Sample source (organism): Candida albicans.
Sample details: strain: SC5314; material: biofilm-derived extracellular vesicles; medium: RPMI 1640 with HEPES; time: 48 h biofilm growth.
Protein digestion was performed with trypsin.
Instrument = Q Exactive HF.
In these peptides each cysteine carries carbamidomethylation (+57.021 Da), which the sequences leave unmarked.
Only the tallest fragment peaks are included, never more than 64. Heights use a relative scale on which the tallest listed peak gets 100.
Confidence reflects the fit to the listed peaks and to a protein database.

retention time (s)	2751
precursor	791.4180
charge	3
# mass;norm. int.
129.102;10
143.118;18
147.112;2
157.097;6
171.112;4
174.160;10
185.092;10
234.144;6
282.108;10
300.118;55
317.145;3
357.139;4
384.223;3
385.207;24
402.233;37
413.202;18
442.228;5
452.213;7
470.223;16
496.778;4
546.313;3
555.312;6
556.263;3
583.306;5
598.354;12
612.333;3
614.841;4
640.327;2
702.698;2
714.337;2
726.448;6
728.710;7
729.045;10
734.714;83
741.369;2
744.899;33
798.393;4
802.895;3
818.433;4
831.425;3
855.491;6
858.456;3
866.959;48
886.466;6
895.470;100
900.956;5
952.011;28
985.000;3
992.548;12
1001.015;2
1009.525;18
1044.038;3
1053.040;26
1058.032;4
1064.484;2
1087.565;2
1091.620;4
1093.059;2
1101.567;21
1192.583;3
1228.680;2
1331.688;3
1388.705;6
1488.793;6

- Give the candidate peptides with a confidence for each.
  GLPSDIGPFPYHVHEKPVPASK, probability 0.99

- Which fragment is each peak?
  147.11: y1 | 234.14: y2 | 402.23: y4 | 598.35: y6 | 726.45: y7 | 855.49: y8 | 992.55: y9 | 496.78: y9²⁺ | 1091.62: y10 | 546.31: y10²⁺ | 1228.68: y11 | 614.84: y11²⁺ | 1488.79: y13 | 744.90: y13²⁺ | 818.43: y14²⁺ | 866.96: y15²⁺ | 895.47: y16²⁺ | 952.01: y17²⁺ | 1009.53: y18²⁺ | 1053.04: y19²⁺ | 1101.57: y20²⁺ | 734.71: y20³⁺ | 171.11: b2 | 470.22: b5 | 583.31: b6 | 640.33: b7 | 129.10: y1-H2O | 384.22: y4-H2O | 385.21: y4-NH3 | 886.47: y16-H2O²⁺ | 1001.02: y18-NH3²⁺ | 1044.04: y19-H2O²⁺ | 1093.06: y20-NH3²⁺ | 452.21: b5-H2O | 143.12: a2 | 442.23: a5 | 555.31: a6 | 612.33: a7 | 157.10: int. PS-CO | 185.09: int. PS | 282.11: int. PSD-H2O | 300.12: int. PSD | 413.20: int. LPSD | 741.37: int. PFPYHV